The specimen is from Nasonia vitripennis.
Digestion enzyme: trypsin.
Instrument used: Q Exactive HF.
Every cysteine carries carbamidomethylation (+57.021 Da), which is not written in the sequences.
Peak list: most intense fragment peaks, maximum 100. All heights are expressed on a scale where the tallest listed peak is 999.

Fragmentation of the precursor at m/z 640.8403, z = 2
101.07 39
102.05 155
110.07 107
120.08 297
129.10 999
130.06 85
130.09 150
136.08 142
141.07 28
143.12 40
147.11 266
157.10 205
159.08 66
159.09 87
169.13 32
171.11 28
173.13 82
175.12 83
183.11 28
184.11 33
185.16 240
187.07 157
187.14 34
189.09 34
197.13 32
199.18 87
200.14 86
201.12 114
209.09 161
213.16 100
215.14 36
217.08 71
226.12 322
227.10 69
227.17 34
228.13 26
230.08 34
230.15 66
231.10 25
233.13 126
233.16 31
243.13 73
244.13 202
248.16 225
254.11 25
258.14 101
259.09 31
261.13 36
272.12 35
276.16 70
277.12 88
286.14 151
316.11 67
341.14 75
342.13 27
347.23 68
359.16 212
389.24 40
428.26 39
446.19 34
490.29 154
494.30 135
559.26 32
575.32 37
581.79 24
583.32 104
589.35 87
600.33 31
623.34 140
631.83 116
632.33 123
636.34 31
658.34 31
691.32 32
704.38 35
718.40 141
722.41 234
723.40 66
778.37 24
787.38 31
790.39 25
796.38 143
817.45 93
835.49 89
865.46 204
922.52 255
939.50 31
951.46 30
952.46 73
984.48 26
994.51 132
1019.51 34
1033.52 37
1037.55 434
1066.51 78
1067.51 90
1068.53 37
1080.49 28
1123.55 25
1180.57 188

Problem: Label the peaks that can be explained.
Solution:
| m/z | ion |
|---|---|
| 147.11 | y1 +K |
| 248.16 | y2 +T |
| 347.23 | y3 +V |
| 494.30 | y4 +F |
| 623.34 | y5 +E |
| 722.41 | y6 +V |
| 835.49 | y7 +L |
| 922.52 | y8 +S |
| 1037.55 | y9 +D |
| 583.32 | y10++ +K |
| 244.13 | b2 +DK |
| 359.16 | b3 +D |
| 446.19 | b4 +S |
| 658.34 | b6 +LV |
| 787.38 | b7 +E |
| 1033.52 | b9 +FV |
| 129.10 | y1-H2O |
| 130.09 | y1-NH3 |
| 230.15 | y2-H2O |
| 226.12 | b2-H2O |
| 227.10 | b2-NH3 |
| 341.14 | b3-H2O |
| 342.13 | b3-NH3 |
| 102.05 | imm(E) |
| 120.08 | imm(F) |

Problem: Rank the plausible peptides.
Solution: DKDSLVEFVTK (prob. 99%)
Probable co-eluting peptide: VGEEFEVTIEK [z=2] - b2 157.10, y2 276.16, b3 286.14, y3 389.24, y4 490.29, y5 589.35, y6 718.40, y7 865.46, y8 994.51, y9 1123.55, y10 1180.57